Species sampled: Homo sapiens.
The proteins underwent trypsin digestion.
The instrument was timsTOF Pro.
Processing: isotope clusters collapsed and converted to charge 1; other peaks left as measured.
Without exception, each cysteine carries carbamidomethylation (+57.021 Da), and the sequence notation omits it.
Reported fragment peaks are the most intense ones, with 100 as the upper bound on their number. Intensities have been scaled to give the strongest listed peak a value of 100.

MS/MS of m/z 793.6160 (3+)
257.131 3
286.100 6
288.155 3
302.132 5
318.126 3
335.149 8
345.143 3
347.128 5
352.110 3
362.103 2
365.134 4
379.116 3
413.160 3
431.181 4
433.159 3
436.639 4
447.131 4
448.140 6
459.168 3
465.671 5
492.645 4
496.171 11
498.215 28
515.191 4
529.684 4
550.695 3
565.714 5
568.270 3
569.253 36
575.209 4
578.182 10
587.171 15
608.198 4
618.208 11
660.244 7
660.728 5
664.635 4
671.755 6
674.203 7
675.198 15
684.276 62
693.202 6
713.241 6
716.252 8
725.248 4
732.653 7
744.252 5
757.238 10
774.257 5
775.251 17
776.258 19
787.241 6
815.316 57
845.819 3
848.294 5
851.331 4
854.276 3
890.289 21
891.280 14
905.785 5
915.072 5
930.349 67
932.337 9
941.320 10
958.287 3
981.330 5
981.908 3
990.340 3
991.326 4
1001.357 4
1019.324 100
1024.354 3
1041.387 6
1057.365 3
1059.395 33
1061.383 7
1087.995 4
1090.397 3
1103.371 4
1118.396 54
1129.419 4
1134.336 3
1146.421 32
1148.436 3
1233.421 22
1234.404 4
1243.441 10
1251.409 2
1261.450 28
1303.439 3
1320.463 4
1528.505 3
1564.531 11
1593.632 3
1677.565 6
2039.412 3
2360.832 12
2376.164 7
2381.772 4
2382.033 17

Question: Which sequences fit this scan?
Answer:
- HCECSTDEVN[Deamidated]SEDMDAYCR (almost certain)

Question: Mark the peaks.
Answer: 1019.324 is b8 | 930.349 is y7 | 684.276 is y5 | 815.316 is y6 | 1118.396 is b9 | 569.253 is y4 | 1059.395 is y8 | 1146.421 is y9 | 498.215 is y3 | 1261.450 is y10 | 1233.421 is b10 | 890.289 is b7 | 775.251 is b6 | 587.171 is b4 | 1564.531 is b13 | 941.320 is b16++ | 757.238 is b6-H2O | 1243.441 is y10-H2O | 335.149 is y2 | 716.252 is b12-H2O++ | 674.203 is b5 | 671.755 is y11-H2O++ | 1677.565 is b14-H2O | 1041.387 is y17++ | 465.671 is y7++ | 774.257 is b13-NH3++ | 660.728 is b11++ | 905.785 is b15++ | 848.294 is b14++ | 725.248 is b12++ | 1320.463 is b11 | 608.198 is b10-H2O++ | 991.326 is a8 | 431.181 is internal EVN[Deamidated]S | 436.639 is b7-H2O++ | 1303.439 is b11-NH3 | 1090.397 is a9 | 433.159 is internal STDE | 550.695 is b9-H2O++ | 379.116 is b6-H2O++ | 318.126 is y2-NH3 | 362.103 is internal DMD

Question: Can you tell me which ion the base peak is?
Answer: The peak at m/z 1019.324 belongs to b8, i.e. the first 8 residues (HCECSTDE), charge 1+.

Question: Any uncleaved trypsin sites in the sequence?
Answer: Zero missed sites.

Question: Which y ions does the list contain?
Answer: y2, y3, y4, y5, y6, y7, y8, y9, y10 and y17.